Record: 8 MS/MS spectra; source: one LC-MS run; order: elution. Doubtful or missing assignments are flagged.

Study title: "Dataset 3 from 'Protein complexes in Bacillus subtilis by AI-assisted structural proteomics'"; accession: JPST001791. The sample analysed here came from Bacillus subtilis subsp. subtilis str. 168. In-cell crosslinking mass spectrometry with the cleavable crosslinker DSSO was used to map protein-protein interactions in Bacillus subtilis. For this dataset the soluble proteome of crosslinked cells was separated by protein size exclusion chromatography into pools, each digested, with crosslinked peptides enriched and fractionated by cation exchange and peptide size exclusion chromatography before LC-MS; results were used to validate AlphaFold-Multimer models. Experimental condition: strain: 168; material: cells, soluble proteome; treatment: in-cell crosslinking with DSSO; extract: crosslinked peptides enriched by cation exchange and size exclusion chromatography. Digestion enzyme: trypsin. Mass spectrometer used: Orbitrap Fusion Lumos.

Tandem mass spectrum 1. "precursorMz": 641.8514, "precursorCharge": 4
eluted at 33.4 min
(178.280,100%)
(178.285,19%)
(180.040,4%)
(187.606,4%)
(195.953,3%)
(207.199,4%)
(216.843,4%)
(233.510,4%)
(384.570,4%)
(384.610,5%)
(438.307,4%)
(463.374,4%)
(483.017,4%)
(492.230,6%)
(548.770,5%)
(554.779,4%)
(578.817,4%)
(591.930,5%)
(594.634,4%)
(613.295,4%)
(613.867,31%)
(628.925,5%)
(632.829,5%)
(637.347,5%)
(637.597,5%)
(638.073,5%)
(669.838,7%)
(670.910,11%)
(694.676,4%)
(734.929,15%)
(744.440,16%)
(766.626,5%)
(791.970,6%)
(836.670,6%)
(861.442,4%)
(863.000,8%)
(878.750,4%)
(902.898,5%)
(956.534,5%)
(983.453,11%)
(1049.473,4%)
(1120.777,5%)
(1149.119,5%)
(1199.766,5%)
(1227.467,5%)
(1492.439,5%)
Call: not identified

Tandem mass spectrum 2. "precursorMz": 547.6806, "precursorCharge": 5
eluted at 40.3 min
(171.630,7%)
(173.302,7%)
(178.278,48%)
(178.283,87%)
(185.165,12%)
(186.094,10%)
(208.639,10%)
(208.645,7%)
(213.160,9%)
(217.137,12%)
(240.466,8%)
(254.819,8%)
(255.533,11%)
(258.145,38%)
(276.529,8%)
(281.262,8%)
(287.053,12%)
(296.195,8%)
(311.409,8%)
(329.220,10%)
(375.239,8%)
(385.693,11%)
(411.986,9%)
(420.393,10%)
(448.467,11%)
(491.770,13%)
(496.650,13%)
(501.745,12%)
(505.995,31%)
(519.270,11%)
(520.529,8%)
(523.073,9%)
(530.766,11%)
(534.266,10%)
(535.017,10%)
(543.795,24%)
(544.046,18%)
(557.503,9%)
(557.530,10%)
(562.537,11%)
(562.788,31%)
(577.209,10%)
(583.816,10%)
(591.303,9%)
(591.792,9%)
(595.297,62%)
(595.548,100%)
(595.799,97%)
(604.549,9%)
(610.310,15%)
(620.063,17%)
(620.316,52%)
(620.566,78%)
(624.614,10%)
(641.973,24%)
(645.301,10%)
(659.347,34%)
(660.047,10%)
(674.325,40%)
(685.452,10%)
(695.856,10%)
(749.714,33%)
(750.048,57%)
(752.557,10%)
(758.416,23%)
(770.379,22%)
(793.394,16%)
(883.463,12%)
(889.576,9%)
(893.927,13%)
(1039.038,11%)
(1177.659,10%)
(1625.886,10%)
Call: no peptide assigned

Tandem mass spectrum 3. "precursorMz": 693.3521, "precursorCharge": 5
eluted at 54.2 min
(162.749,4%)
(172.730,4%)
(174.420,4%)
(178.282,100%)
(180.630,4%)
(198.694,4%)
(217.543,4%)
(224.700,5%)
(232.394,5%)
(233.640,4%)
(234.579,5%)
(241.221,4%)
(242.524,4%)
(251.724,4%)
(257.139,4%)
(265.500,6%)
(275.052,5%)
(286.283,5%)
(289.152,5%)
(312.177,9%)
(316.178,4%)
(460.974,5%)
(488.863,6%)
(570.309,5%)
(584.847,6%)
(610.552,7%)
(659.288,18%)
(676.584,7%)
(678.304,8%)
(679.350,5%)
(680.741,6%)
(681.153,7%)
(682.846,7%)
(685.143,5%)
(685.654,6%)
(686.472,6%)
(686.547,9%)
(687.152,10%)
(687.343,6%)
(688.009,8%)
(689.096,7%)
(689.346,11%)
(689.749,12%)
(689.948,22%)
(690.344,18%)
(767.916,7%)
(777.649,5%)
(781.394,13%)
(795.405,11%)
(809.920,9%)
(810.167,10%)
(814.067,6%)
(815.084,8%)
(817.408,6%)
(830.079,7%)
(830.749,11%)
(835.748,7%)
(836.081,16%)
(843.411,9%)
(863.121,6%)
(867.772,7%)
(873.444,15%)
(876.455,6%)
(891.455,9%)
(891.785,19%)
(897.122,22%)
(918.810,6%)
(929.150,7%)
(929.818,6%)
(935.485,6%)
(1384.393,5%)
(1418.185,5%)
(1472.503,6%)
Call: unknown

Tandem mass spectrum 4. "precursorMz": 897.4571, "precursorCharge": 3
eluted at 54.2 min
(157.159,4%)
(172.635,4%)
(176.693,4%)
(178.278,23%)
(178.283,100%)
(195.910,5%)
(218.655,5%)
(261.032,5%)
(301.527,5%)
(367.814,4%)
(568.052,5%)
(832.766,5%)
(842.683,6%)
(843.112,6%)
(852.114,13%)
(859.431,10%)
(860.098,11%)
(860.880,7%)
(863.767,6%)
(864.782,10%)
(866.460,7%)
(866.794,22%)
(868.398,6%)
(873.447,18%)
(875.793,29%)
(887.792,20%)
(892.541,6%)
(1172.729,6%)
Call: unknown

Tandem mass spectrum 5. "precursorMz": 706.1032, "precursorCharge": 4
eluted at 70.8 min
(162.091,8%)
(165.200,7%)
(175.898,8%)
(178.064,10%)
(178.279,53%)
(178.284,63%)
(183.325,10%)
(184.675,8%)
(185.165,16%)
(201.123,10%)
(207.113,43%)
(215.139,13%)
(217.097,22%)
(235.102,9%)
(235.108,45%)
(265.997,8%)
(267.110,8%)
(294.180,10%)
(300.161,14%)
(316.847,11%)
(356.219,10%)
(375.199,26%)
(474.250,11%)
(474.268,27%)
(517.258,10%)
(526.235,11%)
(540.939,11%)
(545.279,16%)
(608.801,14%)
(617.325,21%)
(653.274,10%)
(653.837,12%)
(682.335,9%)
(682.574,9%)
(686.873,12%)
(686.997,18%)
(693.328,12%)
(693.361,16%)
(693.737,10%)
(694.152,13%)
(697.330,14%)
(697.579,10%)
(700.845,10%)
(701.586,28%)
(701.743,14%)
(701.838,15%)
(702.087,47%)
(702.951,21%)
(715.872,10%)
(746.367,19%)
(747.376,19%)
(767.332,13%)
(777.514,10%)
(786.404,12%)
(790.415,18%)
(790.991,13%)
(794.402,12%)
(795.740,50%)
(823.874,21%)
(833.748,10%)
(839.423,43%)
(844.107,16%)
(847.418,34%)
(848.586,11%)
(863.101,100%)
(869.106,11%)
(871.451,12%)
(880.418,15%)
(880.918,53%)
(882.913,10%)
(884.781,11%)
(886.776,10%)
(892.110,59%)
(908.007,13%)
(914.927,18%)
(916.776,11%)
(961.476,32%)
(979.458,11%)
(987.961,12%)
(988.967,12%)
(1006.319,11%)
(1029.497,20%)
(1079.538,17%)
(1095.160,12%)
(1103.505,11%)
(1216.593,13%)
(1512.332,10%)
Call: FSAMTLLHDEAIYLHEGVQYQVEK
Confidence: 0.70
Fragment assignments: 207.113: a2; 217.097: b2-18; 235.108: b2; 608.801: y10^2; 701.838: precursor-17^4; 702.087: precursor-17^4 iso1; 794.402: y6; 795.740: y20^3; 839.423: y21^3; 863.101: y22^3; 892.110: y23^3; 1029.497: y17^2; 1079.538: y9; 1216.593: y10

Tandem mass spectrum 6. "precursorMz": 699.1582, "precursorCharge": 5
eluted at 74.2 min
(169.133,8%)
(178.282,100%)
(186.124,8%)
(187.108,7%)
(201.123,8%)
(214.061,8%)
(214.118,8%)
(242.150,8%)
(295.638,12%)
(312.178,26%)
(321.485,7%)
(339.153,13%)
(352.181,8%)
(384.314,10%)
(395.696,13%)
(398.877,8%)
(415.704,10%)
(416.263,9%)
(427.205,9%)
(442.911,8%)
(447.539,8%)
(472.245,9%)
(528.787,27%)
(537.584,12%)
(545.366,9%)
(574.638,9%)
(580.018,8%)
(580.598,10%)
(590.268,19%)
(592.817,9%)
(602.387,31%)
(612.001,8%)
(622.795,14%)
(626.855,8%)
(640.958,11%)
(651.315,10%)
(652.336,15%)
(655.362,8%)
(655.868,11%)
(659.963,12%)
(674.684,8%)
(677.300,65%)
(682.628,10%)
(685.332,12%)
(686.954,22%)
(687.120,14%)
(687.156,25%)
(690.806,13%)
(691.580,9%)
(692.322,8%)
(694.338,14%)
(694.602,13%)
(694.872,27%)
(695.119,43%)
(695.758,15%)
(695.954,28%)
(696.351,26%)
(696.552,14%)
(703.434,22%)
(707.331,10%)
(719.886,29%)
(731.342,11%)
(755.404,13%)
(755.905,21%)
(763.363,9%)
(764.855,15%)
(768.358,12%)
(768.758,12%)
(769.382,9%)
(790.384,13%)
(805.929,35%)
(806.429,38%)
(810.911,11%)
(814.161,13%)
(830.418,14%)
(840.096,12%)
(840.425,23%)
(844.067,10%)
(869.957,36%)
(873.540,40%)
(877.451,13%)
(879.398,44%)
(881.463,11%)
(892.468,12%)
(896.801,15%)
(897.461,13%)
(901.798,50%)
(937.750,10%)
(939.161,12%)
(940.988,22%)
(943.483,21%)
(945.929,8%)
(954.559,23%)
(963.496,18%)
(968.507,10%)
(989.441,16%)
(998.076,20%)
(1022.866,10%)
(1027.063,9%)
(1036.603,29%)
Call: no reliable match

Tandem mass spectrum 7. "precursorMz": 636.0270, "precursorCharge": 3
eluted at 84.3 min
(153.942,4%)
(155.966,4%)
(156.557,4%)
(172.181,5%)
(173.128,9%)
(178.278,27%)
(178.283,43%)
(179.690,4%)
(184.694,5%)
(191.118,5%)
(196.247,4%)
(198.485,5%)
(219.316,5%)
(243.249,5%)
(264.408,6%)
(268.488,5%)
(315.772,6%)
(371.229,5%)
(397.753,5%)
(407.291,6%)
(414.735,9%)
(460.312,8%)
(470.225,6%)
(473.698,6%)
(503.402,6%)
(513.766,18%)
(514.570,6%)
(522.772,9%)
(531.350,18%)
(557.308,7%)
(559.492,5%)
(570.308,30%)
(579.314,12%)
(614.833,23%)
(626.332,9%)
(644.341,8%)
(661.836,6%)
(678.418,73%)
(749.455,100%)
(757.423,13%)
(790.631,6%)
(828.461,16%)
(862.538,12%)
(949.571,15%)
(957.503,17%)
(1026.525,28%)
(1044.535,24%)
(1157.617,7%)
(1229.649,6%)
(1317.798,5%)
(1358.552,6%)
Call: not identified

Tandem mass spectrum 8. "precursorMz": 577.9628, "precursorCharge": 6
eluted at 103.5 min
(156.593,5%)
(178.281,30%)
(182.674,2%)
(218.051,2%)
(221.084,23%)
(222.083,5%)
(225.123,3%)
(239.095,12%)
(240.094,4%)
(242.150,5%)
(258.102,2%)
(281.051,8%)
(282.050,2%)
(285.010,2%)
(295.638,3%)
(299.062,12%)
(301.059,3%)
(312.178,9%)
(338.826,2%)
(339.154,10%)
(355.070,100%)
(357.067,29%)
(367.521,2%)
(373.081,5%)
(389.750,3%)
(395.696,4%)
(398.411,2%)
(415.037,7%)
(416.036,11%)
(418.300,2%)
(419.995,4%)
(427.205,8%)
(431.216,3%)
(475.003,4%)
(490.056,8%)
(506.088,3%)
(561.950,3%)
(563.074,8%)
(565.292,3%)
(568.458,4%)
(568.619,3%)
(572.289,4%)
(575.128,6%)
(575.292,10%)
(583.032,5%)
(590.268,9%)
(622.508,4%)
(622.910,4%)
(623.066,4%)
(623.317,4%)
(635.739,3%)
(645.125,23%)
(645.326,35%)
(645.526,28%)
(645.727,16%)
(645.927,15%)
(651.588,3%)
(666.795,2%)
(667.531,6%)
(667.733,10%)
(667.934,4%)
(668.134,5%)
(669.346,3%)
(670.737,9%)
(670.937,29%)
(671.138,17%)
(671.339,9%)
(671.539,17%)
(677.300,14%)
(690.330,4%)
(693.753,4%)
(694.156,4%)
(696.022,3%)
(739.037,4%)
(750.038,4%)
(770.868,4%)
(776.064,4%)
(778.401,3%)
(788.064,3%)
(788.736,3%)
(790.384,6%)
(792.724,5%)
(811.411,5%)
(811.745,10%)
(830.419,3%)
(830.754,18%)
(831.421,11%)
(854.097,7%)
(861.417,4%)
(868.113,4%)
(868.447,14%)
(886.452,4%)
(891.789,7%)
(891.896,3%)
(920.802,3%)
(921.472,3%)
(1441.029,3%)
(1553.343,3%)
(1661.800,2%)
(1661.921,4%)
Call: IQLRPVAIDEERFENRPMMYIALSYDHR
Confidence: 0.90
Chemical formula: C153H240N44O44S2
Fragment assignments: 156.593: y2^2; 225.123: b2-17; 242.150: b2; 295.638: y4^2; 312.178: y2; 339.154: y5^2; 389.750: b7^2; 395.696: y6^2; 427.205: y3; 431.216: y7^2; 575.128: precursor-17^6; 575.292: precursor-17^6 iso1; 590.268: y4; 677.300: y5; 776.064: b19^3; 790.384: y6; 830.419: b20^3; 861.417: y7; 868.113: b21^3; 891.789: b22^3